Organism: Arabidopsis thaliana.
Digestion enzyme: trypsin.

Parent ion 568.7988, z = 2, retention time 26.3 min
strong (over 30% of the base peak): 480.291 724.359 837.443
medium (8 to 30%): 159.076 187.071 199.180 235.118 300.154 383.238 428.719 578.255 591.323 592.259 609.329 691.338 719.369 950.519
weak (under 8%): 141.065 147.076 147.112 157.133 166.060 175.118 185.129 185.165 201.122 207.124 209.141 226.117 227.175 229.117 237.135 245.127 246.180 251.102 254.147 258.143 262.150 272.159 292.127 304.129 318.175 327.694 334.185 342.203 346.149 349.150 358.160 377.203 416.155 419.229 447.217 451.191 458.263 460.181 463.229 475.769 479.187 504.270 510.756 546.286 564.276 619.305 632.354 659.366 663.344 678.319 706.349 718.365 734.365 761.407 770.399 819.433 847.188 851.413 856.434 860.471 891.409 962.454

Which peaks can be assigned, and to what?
{"837.443": "y7", "724.359": "y6", "480.291": "y4", "187.071": "b2", "300.154": "b3", "609.329": "y5", "159.076": "a2", "235.118": "PH internal", "950.519": "y8", "199.180": "IL-CO internal", "591.323": "y5-H2O", "383.238": "y3", "479.187": "DEPH internal", "237.135": "HV internal", "272.159": "a3", "157.133": "AI-CO internal", "147.112": "y1", "706.349": "y6-H2O", "246.180": "y2", "334.185": "PHV internal", "227.175": "IL internal", "207.124": "PH-CO internal", "229.117": "LD internal", "819.433": "y7-H2O", "891.409": "b8", "185.129": "AI internal", "419.229": "y7^2+", "201.122": "LD-CO internal", "358.160": "LDE internal", "475.769": "y8^2+", "342.203": "ILD internal", "463.229": "EPHV internal"}

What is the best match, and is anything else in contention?
DAILDEPHVK
Confidence in the match: 99%
Runners-up: none close

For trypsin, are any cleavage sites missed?
No missed cleavages.